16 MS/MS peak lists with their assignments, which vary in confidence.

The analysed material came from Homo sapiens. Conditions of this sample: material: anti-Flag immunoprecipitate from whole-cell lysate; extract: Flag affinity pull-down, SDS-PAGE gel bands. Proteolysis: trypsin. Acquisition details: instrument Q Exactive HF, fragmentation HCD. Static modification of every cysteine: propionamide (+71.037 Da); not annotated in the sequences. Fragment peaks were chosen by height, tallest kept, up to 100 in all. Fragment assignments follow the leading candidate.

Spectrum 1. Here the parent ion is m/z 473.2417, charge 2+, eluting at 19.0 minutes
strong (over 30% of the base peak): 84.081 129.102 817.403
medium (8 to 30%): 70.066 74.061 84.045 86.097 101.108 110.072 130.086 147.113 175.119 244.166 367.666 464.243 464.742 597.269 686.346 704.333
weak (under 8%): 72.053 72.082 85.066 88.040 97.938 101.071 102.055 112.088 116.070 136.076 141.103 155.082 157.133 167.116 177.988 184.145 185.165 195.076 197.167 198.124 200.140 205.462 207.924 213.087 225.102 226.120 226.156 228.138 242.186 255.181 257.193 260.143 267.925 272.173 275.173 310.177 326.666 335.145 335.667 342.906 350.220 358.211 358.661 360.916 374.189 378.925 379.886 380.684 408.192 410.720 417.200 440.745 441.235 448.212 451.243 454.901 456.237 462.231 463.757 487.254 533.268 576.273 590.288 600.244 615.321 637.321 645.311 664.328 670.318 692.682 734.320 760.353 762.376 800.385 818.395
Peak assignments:
y1 +K: 147.113
y2 +P: 244.166
y3 +N: 358.211
y4 +E: 487.254
y5 +Q: 615.321
y6 +A: 686.346
y7 +M: 817.403
b2 +KM: 260.143
y1-H2O: 129.102
y1-NH3: 130.086
y2-H2O: 226.156
b4-H2O: 441.235
a1: 101.108
prec-H2O^2+: 464.243
immonium P: 70.066
immonium E-H2O: 84.045
immonium K-NH3: 84.081
immonium Q: 101.071
immonium E: 102.055
Peptide call: KMAQENPK (0.90)

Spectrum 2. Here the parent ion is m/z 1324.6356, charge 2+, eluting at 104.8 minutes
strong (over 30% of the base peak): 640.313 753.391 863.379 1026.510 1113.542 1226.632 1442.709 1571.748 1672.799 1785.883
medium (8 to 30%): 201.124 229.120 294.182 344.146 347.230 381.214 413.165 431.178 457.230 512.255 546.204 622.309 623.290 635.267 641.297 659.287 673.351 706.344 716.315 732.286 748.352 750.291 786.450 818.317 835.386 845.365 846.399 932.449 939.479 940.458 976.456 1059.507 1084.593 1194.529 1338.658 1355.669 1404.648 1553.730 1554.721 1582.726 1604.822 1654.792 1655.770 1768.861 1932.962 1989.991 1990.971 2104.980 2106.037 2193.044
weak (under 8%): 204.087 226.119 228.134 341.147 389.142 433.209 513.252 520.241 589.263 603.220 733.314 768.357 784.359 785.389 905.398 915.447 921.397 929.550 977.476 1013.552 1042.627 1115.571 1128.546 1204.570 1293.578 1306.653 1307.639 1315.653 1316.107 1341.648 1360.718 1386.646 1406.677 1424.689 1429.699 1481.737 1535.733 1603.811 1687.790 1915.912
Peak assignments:
y2 +FK: 294.182
y3 +S: 381.214
y4 +M: 512.255
y5 +Q: 640.313
y6 +I: 753.391
y7 +W: 939.479
y8 +S: 1026.510
y9 +S: 1113.542
y10 +L: 1226.632
y11 +E: 1355.669
y12 +S: 1442.709
y13 +E: 1571.748
y14 +T: 1672.799
y15 +L: 1785.883
y16 +F: 1932.962
y17 +G: 1989.991
y18 +D: 2104.980
b2 +ID: 229.120
b4 +LD: 457.230
b6 +SD: 659.287
b7 +G: 716.315
b8 +F: 863.379
b9 +L: 976.456
b12 +TES: 1293.578
b14 +EL: 1535.733
y5-H2O: 622.309
y5-NH3: 623.290
y11-NH3: 1338.658
y12-H2O: 1424.689
y13-H2O: 1553.730
y13-NH3: 1554.721
y14-H2O: 1654.792
y14-NH3: 1655.770
y15-NH3: 1768.861
y16-NH3: 1915.912
b8-H2O: 845.365
b10-H2O: 1059.507
a2: 201.124
a8: 835.386
prec-NH3^2+: 1316.107
DLD internal: 344.146
DLDS internal: 431.178
DGFL internal: 433.209
Peptide call: IDLDSDGFLTESELSSWIQMSFK (0.99)

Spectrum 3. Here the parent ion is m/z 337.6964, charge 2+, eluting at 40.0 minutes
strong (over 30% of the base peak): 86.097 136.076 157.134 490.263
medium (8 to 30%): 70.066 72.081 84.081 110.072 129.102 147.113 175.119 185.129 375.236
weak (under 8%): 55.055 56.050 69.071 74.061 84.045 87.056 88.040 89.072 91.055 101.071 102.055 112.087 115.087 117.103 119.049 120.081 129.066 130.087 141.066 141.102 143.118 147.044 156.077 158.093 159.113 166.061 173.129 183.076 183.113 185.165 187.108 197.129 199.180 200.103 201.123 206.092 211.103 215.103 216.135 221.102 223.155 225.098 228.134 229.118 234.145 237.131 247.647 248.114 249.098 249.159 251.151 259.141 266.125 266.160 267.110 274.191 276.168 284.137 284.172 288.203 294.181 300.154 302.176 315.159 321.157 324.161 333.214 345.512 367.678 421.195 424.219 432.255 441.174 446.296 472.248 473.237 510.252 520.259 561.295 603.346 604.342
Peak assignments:
y1 +K: 147.113
y5: 490.263
y6 +I: 603.346
y6^2+: 302.176
b2 +AI: 185.129
y1-H2O: 129.102
y1-NH3: 130.087
y2-NH3: 187.108
y5-H2O: 472.248
y5-NH3: 473.237
a2: 157.134
immonium T: 74.061
immonium Q-NH3: 84.045
immonium K-NH3: 84.081
immonium L/I: 86.097
immonium Q: 101.071
Peptide call: AITQGGK (0.45)

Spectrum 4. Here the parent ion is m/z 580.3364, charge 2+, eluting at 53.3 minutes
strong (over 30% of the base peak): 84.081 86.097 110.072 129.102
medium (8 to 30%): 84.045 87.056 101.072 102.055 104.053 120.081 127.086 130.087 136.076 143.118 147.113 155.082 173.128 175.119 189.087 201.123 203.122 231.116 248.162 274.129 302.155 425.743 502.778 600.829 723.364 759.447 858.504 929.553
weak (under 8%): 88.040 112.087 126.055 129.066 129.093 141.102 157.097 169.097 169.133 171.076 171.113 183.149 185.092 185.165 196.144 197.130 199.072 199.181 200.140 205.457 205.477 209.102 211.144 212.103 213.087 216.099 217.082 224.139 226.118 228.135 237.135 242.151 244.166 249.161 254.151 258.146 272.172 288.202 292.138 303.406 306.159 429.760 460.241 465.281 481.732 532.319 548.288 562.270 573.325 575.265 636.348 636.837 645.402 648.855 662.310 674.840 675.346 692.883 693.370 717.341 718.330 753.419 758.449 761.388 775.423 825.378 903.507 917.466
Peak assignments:
y1 +R: 175.119
y5: 532.319
y6 +L: 645.402
y7 +N: 759.447
y8 +V: 858.504
y8^2+: 429.760
y9 +A: 929.553
y9^2+: 465.281
b2 +MV: 231.116
b3 +A: 302.155
y5-NH3^2+: 258.146
a2: 203.122
immonium K-NH3: 84.081
immonium L/I: 86.097
immonium N: 87.056
immonium M: 104.053
immonium R-NH3: 112.087
Peptide call: MVAVNLATGKR (0.99)

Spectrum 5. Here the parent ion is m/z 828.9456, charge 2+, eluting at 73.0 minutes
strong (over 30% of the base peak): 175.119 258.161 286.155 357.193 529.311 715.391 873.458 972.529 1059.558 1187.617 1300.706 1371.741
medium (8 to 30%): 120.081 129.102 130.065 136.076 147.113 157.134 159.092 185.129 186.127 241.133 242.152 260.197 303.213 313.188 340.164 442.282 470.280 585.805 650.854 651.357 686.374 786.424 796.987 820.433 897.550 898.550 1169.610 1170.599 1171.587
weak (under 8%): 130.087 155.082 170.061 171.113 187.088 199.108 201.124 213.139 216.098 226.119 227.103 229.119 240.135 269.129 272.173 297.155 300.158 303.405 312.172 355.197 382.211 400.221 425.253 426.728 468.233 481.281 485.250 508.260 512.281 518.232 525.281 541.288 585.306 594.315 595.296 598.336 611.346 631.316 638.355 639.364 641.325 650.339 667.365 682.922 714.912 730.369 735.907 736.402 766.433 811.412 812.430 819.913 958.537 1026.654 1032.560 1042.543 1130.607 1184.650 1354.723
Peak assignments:
y1 +R: 175.119
y2 +K: 303.213
y4 +PE: 529.311
y5 +W: 715.391
y6 +A: 786.424
y7 +S: 873.458
y8 +V: 972.529
y9 +S: 1059.558
y10 +Q: 1187.617
y10^2+: 594.315
y11 +I: 1300.706
y11^2+: 650.854
y12 +A: 1371.741
y12^2+: 686.374
y13^2+ +V: 735.907
b2 +WV: 286.155
b3 +A: 357.193
b4 +I: 470.280
b5 +Q: 598.336
y4-NH3: 512.281
y10-H2O: 1169.610
y10-NH3: 1170.599
y10-H2O^2+: 585.306
y10-NH3^2+: 585.805
y12-NH3: 1354.723
b7-H2O: 766.433
a2: 258.161
a4: 442.282
prec-NH3^2+: 820.433
AI-CO internal: 157.134
VA internal: 171.113
AI internal: 185.129
PE-CO internal: 199.108
QS internal: 216.098
PE internal: 227.103
IQ internal: 242.152
AIQ internal: 313.188
PEK internal: 355.197
AIQS internal: 400.221
immonium W: 159.092
y11^2+ isotope: 651.357
Peptide call: WVAIQSVSAWPEKR (0.99)

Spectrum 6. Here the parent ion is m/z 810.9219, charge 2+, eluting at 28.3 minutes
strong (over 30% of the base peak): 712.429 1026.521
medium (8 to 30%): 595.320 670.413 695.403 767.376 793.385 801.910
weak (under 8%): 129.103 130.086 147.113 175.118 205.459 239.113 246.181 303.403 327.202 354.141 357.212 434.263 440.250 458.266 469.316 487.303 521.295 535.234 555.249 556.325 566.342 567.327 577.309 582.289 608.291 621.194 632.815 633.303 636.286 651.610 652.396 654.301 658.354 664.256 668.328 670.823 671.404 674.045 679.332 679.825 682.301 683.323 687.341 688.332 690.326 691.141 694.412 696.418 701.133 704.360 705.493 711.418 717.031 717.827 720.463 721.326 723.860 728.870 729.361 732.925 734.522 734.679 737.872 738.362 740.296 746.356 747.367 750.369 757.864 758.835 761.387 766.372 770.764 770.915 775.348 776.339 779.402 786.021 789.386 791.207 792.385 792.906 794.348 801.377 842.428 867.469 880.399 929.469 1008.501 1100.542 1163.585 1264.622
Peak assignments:
y1 +K: 147.113
y2 +V: 246.181
y4 +ST: 434.263
y5 +S: 521.295
y6 +H: 658.354
y8 +PS: 842.428
y9 +S: 929.469
y10 +P: 1026.521
y11 +H: 1163.585
y11^2+: 582.289
y12 +T: 1264.622
y12^2+: 632.815
y13^2+ +D: 690.326
b3 +KID: 357.212
b4 +T: 458.266
b5 +H: 595.320
b7 +PS: 779.402
b10 +PSH: 1100.542
b13^2+ +SST: 688.332
b14^2+ +V: 737.872
y1-H2O: 129.103
y1-NH3: 130.086
y10-H2O: 1008.501
y14-NH3^2+: 738.362
b4-H2O: 440.250
b5-H2O: 577.309
b7-H2O: 761.387
b13-H2O^2+: 679.332
b13-NH3^2+: 679.825
b14-H2O^2+: 728.870
b14-NH3^2+: 729.361
a5: 567.327
prec-H2O^2+: 801.910
DTH internal: 354.141
Peptide call: KIDTHPSPSHSSTVK (0.99)

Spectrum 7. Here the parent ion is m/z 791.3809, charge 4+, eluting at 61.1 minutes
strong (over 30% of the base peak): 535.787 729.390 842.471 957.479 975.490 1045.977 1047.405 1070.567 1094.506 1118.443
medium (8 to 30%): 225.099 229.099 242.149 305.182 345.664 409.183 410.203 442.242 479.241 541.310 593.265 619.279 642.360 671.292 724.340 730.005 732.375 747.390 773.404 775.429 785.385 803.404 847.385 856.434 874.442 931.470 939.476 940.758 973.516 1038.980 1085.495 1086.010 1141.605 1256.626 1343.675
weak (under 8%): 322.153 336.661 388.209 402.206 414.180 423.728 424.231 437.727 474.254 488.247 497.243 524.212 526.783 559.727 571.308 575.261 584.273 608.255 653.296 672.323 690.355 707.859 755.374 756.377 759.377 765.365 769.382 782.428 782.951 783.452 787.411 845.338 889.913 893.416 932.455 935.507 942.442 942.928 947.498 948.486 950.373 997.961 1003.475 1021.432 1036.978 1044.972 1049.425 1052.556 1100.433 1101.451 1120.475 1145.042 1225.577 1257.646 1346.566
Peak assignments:
y3 +SAK: 305.182
y4 +H: 442.242
y5 +V: 541.310
y6 +T: 642.360
y7 +S: 729.390
y8 +L: 842.471
y9 +M: 973.516
y10 +P: 1070.567
y10^2+: 535.787
y11 +A: 1141.605
y11^2+: 571.308
y13 +SD: 1343.675
y17^2+: 889.913
y20^2+ +PSQ: 1045.977
y21^2+ +P: 1094.506
y21^3+: 730.005
b3 +SPH: 322.153
b4 +S: 409.183
b6 +PS: 593.265
b7^2+ +P: 345.664
b8 +I: 803.404
b8^2+: 402.206
b9 +A: 874.442
b9^2+: 437.727
b10 +T: 975.490
b10^2+: 488.247
b13 +PPS: 1256.626
y4-H2O: 424.231
y10-H2O: 1052.556
y10-H2O^2+: 526.783
y20-H2O^2+: 1036.978
y21-H2O^2+: 1085.495
b6-H2O: 575.261
b7-H2O^2+: 336.661
b9-H2O: 856.434
b10-H2O: 957.479
b10-H2O^2+: 479.241
a10: 947.498
HS internal: 225.099
PM internal: 229.099
PPSQ internal: 410.203
Peptide call: SPHSPSPIATPPSQSSSCSDAPMLSTVHSAK (0.99)

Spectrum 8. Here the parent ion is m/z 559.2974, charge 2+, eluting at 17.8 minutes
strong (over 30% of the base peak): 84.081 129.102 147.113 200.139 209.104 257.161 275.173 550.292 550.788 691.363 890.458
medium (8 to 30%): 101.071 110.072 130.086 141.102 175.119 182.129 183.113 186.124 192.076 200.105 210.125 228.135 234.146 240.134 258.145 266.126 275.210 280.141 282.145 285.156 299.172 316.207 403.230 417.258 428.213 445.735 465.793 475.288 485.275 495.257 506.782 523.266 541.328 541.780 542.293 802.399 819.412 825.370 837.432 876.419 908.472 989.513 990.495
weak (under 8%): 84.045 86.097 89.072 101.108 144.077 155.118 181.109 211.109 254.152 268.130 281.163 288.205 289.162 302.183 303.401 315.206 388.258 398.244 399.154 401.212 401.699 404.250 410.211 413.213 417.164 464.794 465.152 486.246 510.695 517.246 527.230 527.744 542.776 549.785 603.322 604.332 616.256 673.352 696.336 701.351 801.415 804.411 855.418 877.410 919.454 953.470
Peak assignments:
y1 +K: 147.113
y2 +K: 275.210
y3 +E: 404.250
y4 +A: 475.288
y5 +E: 604.332
y6 +S: 691.363
y7 +Q: 819.412
y7^2+: 410.211
y8 +A: 890.458
y8^2+: 445.735
y9 +V: 989.513
y9^2+: 495.257
b2 +QV: 228.135
b3 +A: 299.172
b9^2+: 486.246
y1-H2O: 129.102
y1-NH3: 130.086
y6-H2O: 673.352
y7-H2O: 801.415
y7-NH3: 802.399
y7-H2O^2+: 401.212
y7-NH3^2+: 401.699
b2-H2O: 210.125
b2-NH3: 211.109
b3-H2O: 281.163
b3-NH3: 282.145
b7-H2O: 696.336
b8-H2O: 825.370
b9-H2O: 953.470
a1: 101.071
a2: 200.139
prec-H2O^2+: 550.292
prec-NH3^2+: 550.788
AQ internal: 200.105
EK-H2O internal: 240.134
EK internal: 258.145
SEAE internal: 417.164
immonium E-H2O: 84.045
immonium K-NH3: 84.081
immonium K: 101.108
Peptide call: QVAQSEAEKK (0.99)

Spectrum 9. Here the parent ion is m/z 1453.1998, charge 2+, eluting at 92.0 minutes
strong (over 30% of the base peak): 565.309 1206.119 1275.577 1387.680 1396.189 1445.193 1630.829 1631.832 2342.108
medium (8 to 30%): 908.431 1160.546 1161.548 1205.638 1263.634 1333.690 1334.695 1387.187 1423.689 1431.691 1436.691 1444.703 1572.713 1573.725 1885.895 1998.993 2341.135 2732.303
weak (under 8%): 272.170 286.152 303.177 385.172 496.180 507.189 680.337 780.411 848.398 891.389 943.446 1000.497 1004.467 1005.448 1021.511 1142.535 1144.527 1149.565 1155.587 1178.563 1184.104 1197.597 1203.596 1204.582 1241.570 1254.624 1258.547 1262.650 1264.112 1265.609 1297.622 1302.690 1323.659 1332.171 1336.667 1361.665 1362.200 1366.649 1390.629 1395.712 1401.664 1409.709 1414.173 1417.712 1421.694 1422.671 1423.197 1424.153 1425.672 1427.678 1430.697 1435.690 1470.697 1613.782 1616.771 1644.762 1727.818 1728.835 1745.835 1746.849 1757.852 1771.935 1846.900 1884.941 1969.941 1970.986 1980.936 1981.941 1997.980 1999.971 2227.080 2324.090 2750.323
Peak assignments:
y2 +QR: 303.177
y4 +YV: 565.309
y5 +D: 680.337
y7 +PM: 908.431
y8 +L: 1021.511
y9 +Q: 1149.565
y10 +L: 1262.650
y11 +A: 1333.690
y14 +PAE: 1630.829
y15 +D: 1745.835
y20^2+: 1205.638
y23^2+ +QHD: 1395.712
b4: 496.180
b8: 1004.467
b9 +R: 1160.546
b10 +D: 1275.577
b13 +PAE: 1572.713
b17: 1997.980
b20 +PMD: 2341.135
y2-NH3: 286.152
y7-NH3: 891.389
y14-NH3: 1613.782
y15-H2O: 1727.818
y15-NH3: 1728.835
y16-NH3: 1884.941
y21-NH3^2+: 1254.624
y23-NH3^2+: 1387.187
b9-H2O: 1142.535
b10-NH3: 1258.547
b12-H2O: 1425.672
b17-NH3: 1980.936
b20-NH3: 2324.090
prec-NH3^2+: 1444.703
PMDY internal: 507.189
b9 isotope: 1161.548
y11 isotope: 1334.695
y23-NH3^2+ isotope: 1387.680
prec-NH3^2+ isotope: 1445.193
b13 isotope: 1573.725
y14 isotope: 1631.832
y15 isotope: 1746.849
b17-NH3 isotope: 1981.941
b17 isotope: 1998.993
Peptide call: DQHDTFFLRDPAEALQLPMDYVQR (0.99)

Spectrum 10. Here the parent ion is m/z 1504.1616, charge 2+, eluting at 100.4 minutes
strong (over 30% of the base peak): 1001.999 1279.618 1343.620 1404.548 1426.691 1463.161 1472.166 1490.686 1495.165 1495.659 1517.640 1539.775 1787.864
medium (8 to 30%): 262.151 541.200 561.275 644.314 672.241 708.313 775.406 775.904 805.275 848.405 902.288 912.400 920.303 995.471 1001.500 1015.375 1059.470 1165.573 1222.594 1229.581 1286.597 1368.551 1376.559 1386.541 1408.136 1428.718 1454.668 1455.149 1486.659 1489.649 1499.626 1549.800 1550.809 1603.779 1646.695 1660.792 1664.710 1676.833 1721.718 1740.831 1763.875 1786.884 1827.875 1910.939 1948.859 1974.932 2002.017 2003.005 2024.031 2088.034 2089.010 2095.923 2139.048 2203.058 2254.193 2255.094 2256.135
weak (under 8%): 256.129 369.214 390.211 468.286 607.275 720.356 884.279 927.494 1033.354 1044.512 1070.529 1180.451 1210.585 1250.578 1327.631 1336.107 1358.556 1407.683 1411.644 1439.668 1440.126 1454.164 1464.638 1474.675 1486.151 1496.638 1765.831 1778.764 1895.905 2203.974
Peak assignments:
y2 +SR: 262.151
y3 +Q: 390.211
y5 +GN: 561.275
y6 +M(ox): 708.313
y8 +GF: 912.400
y9 +F: 1059.470
y11 +GL: 1229.581
y12 +G: 1286.597
y13 +G: 1343.620
y14 +F: 1490.686
y15 +I: 1603.779
y16 +H: 1740.831
y17 +S: 1827.875
y18 +F: 1974.932
y19 +I: 2088.034
y19^2+: 1044.512
y20 +D: 2203.058
b10: 805.275
b11 +D: 920.303
b13 +IF: 1180.451
b15 +SH: 1404.548
b16 +I: 1517.640
b17 +F: 1664.710
b18 +G: 1721.718
b19 +G: 1778.764
b21 +GL: 1948.859
b22 +F: 2095.923
y6-CH4SO: 644.314
y8-CH4SO: 848.405
y9-CH4SO: 995.471
y11-CH4SO: 1165.573
y12-CH4SO: 1222.594
y13-CH4SO: 1279.618
y14-CH4SO: 1426.691
y15-CH4SO: 1539.775
y16-CH4SO: 1676.833
y17-CH4SO: 1763.875
y18-CH4SO: 1910.939
y19-CH4SO: 2024.031
y20-CH4SO: 2139.048
b8-H2O: 541.200
b9-H2O: 672.241
b11-H2O: 902.288
b12-H2O: 1015.375
b15-H2O: 1386.541
b16-H2O: 1499.626
b17-H2O: 1646.695
a15: 1376.559
a16: 1489.649
prec-CH4SO^2+: 1472.166
prec-H2O^2+: 1495.165
prec-NH3^2+: 1495.659
Peptide call: EGSGGGGGMDDIFSHIFGGGLFGFM(ox)GNQSR (0.99)

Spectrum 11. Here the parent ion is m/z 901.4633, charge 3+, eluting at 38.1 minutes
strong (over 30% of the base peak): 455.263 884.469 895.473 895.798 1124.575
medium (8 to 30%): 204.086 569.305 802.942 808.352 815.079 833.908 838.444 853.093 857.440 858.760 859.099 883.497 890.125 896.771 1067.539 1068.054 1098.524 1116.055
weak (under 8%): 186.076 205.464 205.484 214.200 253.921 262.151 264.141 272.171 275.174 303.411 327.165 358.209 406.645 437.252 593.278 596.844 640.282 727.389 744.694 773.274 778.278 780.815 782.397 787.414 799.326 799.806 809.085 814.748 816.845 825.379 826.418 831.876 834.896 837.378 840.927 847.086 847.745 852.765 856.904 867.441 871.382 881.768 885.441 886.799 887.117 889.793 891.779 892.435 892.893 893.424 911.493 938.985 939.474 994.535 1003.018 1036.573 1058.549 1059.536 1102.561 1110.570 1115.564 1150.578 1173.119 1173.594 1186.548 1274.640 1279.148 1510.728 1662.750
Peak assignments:
y3 +PNK: 358.209
y4 +P: 455.263
y5 +N: 569.305
y9: 1036.573
y10^2+ +R: 596.844
y14^2+: 802.942
b9: 1098.524
b10^2+ +S: 593.278
b13 +PVE: 1510.728
b14^2+ +R: 833.908
b16^2+ +PL: 938.985
b17^2+ +K: 1003.018
b18^2+ +E: 1067.539
b19^2+ +N: 1124.575
b20^2+ +P: 1173.119
y4-H2O: 437.252
b18-H2O^2+: 1058.549
b19-H2O^2+: 1115.564
b19-NH3^2+: 1116.055
prec-H2O^3+: 895.473
prec-NH3^3+: 895.798
Peptide call: RPNKQEESESPVERPLKENPPNK (0.90)

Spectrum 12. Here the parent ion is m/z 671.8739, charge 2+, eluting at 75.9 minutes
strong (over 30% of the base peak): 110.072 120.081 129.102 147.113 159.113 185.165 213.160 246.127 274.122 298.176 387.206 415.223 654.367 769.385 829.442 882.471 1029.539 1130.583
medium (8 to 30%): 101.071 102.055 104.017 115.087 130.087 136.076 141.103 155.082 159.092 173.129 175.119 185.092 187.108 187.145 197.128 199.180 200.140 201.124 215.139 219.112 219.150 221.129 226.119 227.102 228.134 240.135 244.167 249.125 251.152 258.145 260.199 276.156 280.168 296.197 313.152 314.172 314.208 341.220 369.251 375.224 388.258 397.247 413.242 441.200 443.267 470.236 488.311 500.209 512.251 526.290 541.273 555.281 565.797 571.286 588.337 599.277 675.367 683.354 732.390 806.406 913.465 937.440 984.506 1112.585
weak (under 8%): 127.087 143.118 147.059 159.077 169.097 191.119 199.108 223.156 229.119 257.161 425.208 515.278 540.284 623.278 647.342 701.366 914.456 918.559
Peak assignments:
y1 +K: 147.113
y2 +E: 276.156
y4 +GH: 470.236
y5 +A: 541.273
y7 +DL: 769.385
y8 +I: 882.471
y9 +F: 1029.539
y9^2+: 515.278
y10 +T: 1130.583
y10^2+: 565.797
b2 +VI: 213.160
b3 +T: 314.208
y1-H2O: 129.102
y1-NH3: 130.087
y2-H2O: 258.145
y10-H2O: 1112.585
b3-H2O: 296.197
b4-H2O: 443.267
a2: 185.165
IDLA internal: 413.242
immonium E: 102.055
immonium H: 110.072
immonium F: 120.081
Peptide call: VITFIDLAGHEK (0.99)

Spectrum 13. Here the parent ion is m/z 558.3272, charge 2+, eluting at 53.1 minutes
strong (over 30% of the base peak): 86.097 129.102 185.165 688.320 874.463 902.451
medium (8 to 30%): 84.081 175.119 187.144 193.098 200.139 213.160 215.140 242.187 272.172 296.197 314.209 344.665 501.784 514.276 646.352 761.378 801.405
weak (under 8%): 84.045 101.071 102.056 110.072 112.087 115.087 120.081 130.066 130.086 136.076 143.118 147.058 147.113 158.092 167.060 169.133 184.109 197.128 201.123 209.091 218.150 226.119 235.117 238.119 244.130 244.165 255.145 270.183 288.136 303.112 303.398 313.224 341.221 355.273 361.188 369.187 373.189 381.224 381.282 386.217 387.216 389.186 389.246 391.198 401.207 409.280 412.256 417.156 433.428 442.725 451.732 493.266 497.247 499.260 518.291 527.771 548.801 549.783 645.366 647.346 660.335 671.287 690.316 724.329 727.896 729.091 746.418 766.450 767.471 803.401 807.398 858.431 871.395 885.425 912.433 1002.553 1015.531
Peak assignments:
y1 +R: 175.119
y3 +TL: 389.246
y4 +E: 518.291
y5 +Q: 646.352
y6 +D: 761.378
y7 +L: 874.463
y8 +K: 1002.553
y8^2+: 501.784
b2 +IK: 242.187
b3 +L: 355.273
y1-NH3: 158.092
y8-NH3^2+: 493.266
immonium E-H2O: 84.045
immonium K-NH3: 84.081
immonium L/I: 86.097
immonium Q: 101.071
immonium E: 102.056
immonium R-NH3: 112.087
Peptide call: IKLDQETLR (0.99)

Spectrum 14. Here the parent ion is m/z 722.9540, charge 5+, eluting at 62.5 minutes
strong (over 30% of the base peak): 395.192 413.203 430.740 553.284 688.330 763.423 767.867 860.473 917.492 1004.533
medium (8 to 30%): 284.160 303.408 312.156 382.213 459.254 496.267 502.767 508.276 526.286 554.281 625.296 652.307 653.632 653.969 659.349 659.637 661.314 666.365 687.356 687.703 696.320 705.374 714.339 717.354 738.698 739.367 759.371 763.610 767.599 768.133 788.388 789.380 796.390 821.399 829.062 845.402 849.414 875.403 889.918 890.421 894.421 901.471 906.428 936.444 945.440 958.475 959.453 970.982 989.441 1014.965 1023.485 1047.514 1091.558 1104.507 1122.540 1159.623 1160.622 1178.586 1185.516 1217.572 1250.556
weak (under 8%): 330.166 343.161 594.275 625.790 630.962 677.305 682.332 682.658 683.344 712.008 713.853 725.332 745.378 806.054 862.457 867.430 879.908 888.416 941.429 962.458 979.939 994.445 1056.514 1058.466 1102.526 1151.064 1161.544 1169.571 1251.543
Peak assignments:
y4: 496.267
y5 +G: 553.284
y6 +L: 666.365
y7 +P: 763.423
y7^2+: 382.213
y8 +P: 860.473
y8^2+: 430.740
y9 +G: 917.492
y9^2+: 459.254
y10 +S: 1004.533
y10^2+: 502.767
y11 +S: 1091.558
y12 +S: 1178.586
y21^2+: 889.918
y28^3+: 849.414
b3 +ESL: 330.166
y12-NH3: 1161.544
b3-H2O: 312.156
b4-H2O: 413.203
b5-H2O: 526.286
b25-H2O^2+: 1151.064
y21^2+ isotope: 890.421
Peptide call: ESLTLPSHSLEHLGPPHGGGGGGGSNSSSGPPLGPSHR (0.90)

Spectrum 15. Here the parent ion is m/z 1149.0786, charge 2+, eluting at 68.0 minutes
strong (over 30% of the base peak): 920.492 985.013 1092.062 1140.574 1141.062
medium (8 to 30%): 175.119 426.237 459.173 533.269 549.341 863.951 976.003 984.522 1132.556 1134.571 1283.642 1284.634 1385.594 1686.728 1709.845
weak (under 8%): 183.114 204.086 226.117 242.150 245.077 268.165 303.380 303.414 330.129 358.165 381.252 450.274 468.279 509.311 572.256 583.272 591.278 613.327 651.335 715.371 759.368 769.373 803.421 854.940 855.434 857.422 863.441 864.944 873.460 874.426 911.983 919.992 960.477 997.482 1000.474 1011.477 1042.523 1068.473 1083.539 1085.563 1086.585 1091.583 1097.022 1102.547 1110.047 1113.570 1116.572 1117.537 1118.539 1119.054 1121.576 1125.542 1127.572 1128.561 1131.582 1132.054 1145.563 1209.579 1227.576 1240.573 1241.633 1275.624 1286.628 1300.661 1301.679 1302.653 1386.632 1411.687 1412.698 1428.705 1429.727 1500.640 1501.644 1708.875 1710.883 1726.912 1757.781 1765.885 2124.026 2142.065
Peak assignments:
y1 +R: 175.119
y5: 533.269
y8 +PSR: 873.460
y9 +S: 960.477
y11 +VG: 1116.572
y13 +PS: 1300.661
y14 +Q: 1428.705
y17^2+ +PSL: 863.441
y18^2+ +L: 919.992
y19^2+ +E: 984.522
b3 +DVD: 330.129
b4 +E: 459.173
b5 +L: 572.256
b9: 997.482
y7-NH3: 759.368
y8-H2O: 855.434
y10-NH3: 1000.474
y13-NH3: 1283.642
y14-NH3: 1411.687
y17-NH3: 1708.875
y17-NH3^2+: 854.940
y19-NH3^2+: 976.003
b17-NH3^2+: 874.426
prec-NH3^2+: 1140.574
PSLQ internal: 426.237
y13-NH3 isotope: 1284.634
y14-NH3 isotope: 1412.698
Peptide call: DVDELPSLQPSVGSPSRPSSSR (0.90)

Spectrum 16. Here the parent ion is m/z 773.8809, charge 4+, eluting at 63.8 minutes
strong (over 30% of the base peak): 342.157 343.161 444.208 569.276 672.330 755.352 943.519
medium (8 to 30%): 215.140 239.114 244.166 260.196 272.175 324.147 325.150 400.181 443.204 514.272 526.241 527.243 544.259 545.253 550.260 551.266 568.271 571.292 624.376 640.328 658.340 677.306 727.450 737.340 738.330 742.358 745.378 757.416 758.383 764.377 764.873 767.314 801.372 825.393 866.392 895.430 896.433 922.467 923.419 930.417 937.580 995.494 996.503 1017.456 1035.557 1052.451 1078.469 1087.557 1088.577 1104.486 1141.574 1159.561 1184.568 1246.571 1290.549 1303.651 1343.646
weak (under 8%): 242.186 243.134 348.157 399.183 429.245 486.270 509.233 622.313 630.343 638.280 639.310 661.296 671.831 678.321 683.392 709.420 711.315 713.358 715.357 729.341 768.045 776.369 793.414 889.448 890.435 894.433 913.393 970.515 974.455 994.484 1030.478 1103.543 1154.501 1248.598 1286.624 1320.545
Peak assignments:
y2 +PK: 244.166
y4 +NA: 429.245
y6 +QD: 672.330
y7 +E: 801.372
y8 +E: 930.417
y9 +S: 1017.456
y9^2+: 509.233
y10 +S: 1104.486
y12 +GE: 1290.549
y20^2+: 1078.469
b9: 937.580
y5-NH3: 527.243
y8-NH3: 913.393
b7-H2O: 709.420
Peptide call: SILKPSTPIPPQEGEEVGESSEEQDNAPK (0.90)